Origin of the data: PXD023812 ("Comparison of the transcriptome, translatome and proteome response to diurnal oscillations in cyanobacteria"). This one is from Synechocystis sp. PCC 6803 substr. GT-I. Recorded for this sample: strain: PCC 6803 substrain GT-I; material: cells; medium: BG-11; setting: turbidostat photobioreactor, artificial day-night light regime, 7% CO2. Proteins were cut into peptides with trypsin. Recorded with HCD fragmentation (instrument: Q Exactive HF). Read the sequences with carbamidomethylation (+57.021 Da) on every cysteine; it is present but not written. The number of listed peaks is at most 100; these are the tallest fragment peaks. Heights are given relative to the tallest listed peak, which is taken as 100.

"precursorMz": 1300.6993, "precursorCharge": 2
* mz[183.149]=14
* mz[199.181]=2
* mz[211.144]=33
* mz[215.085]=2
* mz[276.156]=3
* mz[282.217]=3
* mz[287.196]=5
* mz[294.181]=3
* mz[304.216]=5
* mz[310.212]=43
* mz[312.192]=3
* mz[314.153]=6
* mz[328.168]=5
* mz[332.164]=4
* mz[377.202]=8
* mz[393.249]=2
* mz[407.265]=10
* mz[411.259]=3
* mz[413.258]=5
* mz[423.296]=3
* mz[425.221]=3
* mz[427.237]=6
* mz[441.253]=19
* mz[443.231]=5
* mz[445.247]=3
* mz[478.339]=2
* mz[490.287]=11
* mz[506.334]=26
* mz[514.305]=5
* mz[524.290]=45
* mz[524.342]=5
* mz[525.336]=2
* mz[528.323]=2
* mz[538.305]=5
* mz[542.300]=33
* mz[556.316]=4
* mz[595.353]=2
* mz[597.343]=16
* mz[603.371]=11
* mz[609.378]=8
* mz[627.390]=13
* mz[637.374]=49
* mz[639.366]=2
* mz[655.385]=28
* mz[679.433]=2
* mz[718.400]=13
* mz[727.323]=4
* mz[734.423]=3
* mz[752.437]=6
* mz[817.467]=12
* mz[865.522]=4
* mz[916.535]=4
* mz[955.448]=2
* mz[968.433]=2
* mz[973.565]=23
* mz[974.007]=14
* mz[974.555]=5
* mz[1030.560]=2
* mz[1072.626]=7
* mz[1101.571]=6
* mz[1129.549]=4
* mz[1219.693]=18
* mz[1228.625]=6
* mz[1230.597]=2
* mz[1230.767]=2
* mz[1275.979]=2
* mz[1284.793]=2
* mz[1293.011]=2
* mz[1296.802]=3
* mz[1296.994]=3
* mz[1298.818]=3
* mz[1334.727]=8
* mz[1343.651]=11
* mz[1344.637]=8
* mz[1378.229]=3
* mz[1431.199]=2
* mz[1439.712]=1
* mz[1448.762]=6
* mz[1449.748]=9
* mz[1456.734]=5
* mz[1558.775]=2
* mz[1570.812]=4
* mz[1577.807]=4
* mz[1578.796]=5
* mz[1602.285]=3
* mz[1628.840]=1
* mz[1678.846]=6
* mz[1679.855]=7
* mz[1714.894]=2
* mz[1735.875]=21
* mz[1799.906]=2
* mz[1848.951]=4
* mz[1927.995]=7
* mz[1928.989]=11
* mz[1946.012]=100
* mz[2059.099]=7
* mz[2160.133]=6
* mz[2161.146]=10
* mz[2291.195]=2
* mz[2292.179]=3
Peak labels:
ion	m/z
a(2)	183.149
b(2)	211.144
y(2)	276.156
a(3)	282.217
int TLP-H2O	294.181
b(3)	310.212
int TLP	312.192
int VMT-H2O	314.153
int VMT	332.164
y(3)	377.202
a(4)	413.258
b(4)	441.253
int MTLP	443.231
int LVMT	445.247
y(4)	490.287
a(5)	514.305
b(5)-H2O	524.290
b(5)	542.300
y(5)	603.371
a(6)	627.390
b(6)-H2O	637.374
b(6)	655.385
y(6)	718.400
b(7)-H2O	734.423
b(7)	752.437
y(7)	817.467
b(8)	865.522
y(8)	916.535
y(9)	973.565
y(10)	1072.626
y(11)	1219.693
y(12)	1334.727
y(13)	1448.762
y(14)	1577.807
y(15)	1678.846
y(15) M+1	1679.855
y(16)	1735.875
y(17)	1848.951
y(18)-H2O	1927.995
y(18)-NH3	1928.989
y(18)	1946.012
y(19)	2059.099
y(20)	2160.133
y(20) M+1	2161.146
y(21)	2291.195
y(21) M+1	2292.179
Putative IDs:
#1 PLVMTLPIGTENDFVGVVDILTEK (confident)
Molecular formula: C118H194N26O37S; Theoretical neutral mass: 2599.3819 Da; Mass error: +0.8 ppm; Explained intensity: 73%; Backbone bonds with an ion: 21 of 23; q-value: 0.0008; Organism: Synechocystis sp.; Precursor neutral mass: 2599.384 Da; Stretches of unproven order: P1-L2, E23-K24